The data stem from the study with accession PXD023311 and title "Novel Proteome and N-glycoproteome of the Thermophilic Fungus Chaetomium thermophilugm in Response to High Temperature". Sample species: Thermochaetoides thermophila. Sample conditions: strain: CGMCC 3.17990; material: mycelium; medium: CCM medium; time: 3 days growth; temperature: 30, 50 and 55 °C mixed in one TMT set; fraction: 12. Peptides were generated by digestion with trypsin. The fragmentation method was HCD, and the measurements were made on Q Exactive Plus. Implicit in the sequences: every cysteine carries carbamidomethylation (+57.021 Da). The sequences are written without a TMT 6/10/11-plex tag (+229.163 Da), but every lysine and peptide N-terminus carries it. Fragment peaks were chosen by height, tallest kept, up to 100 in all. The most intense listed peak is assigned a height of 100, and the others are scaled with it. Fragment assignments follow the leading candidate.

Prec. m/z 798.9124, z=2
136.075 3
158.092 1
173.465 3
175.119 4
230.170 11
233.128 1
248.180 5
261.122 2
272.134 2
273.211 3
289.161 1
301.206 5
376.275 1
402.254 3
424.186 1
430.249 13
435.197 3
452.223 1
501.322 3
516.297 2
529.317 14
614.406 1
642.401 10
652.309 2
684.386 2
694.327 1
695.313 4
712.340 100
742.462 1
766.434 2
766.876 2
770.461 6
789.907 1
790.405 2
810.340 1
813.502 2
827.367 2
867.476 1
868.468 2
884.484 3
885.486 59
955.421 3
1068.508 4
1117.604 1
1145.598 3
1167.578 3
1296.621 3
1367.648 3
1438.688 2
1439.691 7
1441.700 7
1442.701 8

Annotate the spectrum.
m/z 175.119: y1
m/z 289.161: y3
m/z 452.223: y4
m/z 712.340: y6
m/z 827.367: y7
m/z 955.421: y8
m/z 1068.508: y9
m/z 1167.578: y10
m/z 1296.621: y11
m/z 301.206: b1
m/z 430.249: b2
m/z 529.317: b3
m/z 642.401: b4
m/z 770.461: b5
m/z 885.486: b6
m/z 1145.598: b8
m/z 158.092: y1-NH3
m/z 272.134: y3-NH3
m/z 435.197: y4-NH3
m/z 695.313: y6-NH3
m/z 810.340: y7-NH3
m/z 867.476: b6-H2O
m/z 868.468: b6-NH3
m/z 273.211: a1
m/z 402.254: a2
m/z 501.322: a3
m/z 614.406: a4
m/z 742.462: a5
m/z 1117.604: a8
m/z 789.907: precursor-H2O 2+
m/z 790.405: precursor-NH3 2+
m/z 233.128: PY-CO internal
m/z 261.122: PY internal
m/z 424.186: PYY internal
m/z 136.075: imm Y
m/z 230.170: whole tag

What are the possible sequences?
AEVIQDPYYGGR (0.99)